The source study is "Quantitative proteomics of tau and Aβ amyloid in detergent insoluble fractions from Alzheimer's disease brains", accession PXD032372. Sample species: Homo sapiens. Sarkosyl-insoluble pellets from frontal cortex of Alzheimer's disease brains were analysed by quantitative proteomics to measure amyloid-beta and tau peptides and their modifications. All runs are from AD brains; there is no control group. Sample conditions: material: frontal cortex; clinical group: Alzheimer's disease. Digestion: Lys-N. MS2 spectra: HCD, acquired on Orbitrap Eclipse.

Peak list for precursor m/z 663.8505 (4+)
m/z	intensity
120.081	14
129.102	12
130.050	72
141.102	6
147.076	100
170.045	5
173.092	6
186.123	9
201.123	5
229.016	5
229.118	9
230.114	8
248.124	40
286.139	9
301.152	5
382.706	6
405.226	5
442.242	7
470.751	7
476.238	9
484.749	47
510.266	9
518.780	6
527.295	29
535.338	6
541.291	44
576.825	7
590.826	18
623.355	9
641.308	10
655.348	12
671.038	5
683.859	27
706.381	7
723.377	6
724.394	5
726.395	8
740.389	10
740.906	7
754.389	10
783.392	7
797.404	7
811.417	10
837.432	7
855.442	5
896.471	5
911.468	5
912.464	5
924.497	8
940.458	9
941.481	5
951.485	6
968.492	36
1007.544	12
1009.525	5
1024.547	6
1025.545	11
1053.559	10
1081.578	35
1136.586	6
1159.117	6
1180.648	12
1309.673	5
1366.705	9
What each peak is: 147.08 y1 +Q | 248.12 y2 +T | 186.12 b1 +[+57.0215]-K | 535.34 b4 +VIH | 382.71 b6++ +DN | 911.47 b7 +F | 968.49 b8 +G | 484.75 b8++ | 1081.58 b9 +I | 541.29 b9++ | 1180.65 b10 +V | 590.83 b10++ | 1309.67 b11 +E | 655.35 b11++ | 1366.71 b12 +G | 683.86 b12++ | 130.05 y1-NH3 | 230.11 y2-H2O | 301.15 y3-H2O | 723.38 y7-H2O | 1024.55 y10-H2O | 476.24 b8-NH3++ | 797.40 b14-NH3++ | 173.09 int TA | 201.12 int TV | 229.12 int VE | 286.14 int VEG | 120.08 F immonium | 912.46 b7 13C
Match: [+57.0215]-KVIHDNFGIVEGLMTTVHAITATQ
Assignment confidence: low
Next best: KVIH[+57.0215]DNFGIVEGLMTTVHAITATQ [very low]; K[+57.0215]VIHDNFGIVEGLMTTVHAITATQ [very low]
From protein: Glyceraldehyde-3-phosphate dehydrogenase (GAPDH, P04406) | Location: 162-185